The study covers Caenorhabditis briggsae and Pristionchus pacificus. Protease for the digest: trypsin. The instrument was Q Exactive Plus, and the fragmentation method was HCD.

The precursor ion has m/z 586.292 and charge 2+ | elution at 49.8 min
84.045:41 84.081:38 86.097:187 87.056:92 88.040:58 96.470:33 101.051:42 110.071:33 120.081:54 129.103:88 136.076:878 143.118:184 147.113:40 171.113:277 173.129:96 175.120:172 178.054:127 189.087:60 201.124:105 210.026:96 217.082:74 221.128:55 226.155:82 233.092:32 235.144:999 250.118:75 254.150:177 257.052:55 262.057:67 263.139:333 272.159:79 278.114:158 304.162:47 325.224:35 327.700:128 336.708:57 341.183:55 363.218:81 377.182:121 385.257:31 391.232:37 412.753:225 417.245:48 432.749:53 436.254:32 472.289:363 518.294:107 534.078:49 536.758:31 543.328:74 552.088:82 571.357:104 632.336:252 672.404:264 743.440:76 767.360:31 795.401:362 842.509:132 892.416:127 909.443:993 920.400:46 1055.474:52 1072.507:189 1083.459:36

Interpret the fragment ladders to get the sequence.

For the precursor at m/z 586.292 in charge state 2+, the neutral mass is 1170.569 Da.

y series from the C-terminal end, starting value H2O + H+ (19.018):
y1 175.120: +156.102 = R
y2 304.162: +129.042 = E
y3 417.245: +113.083 = L/I
y4 518.294: +101.049 = T
y5 632.336: +114.042 = N
y6 795.401: +163.065 = Y
y7 909.443: +114.042 = N
y8 1072.507: +163.064 = Y
Spacing between the final y ion and MH+: 99.07 = V

b ions: N-terminus first, starting mass one proton (1.007):
b2 263.139: +262.132 = a gap that fits V + Y (order open)
b3 377.182: +114.043 = N

The match is VYNYNTLER (calculated mass 1170.567 Da). Note that the steps do not separate L from I.

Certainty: confident, 99%
Interpreted peaks: 175.120 = y1, 304.162 = y2, 417.245 = y3, 518.294 = y4, 632.336 = y5, 795.401 = y6, 909.443 = y7, 1072.507 = y8, 536.758 = y8++, 263.139 = b2, 377.182 = b3, 892.416 = y7-NH3, 1055.474 = y8-NH3, 235.144 = a2, 250.118 = internal YN-CO, 278.114 = internal YN, 84.045 = imm(E-H2O), 86.097 = imm(L/I), 87.056 = imm(N), 136.076 = imm(Y)